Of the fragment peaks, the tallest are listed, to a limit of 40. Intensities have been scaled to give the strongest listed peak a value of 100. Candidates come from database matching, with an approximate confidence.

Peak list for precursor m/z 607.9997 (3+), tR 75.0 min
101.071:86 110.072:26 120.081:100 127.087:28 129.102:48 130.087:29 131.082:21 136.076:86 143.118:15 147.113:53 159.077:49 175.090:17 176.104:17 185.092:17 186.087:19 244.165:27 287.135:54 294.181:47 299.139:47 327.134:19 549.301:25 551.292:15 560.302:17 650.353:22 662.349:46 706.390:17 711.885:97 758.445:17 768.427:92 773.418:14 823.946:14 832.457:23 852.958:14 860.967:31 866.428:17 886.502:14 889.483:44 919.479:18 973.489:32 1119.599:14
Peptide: TGQLVSRLTTDVQEFK 0.90
PTMs: none; Formula: C79H132N22O27; Theoretical neutral mass: 1820.9632 Da; Intensity explained: 61%; Cleavages seen: 9 of 15; Protein: Mitochondrial potassium channel ATP-binding subunit (Abcb8, Q9CXJ4); Organism: Mus musculus; Stretches of unproven order: S6-T9, T10-D11, V12-E14
Annotated peaks: 120.08 = F immonium, 711.89 = y12^2+, 768.43 = y13^2+, 101.07 = Q immonium, 287.14 = b3, 147.11 = y1, 159.08 = b2, 129.10 = y1-H2O, 294.18 = y2, 662.35 = y11^2+, 860.97 = y15^2+, 130.09 = y1-NH3, 832.46 = y14^2+, 650.35 = y5, 131.08 = a2, 186.09 = internal-GQ, 866.43 = y7, 823.95 = y14-NH3^2+

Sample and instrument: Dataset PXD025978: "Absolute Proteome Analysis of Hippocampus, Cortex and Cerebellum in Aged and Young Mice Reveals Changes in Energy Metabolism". Organism: Mus musculus. Recorded for this sample: strain: C57BL/10J; extract: SDS lysate, MED FASP LysC and trypsin digest. Protein cleavage by trypsin. Note that the data were acquired on Q Exactive HF with HCD fragmentation.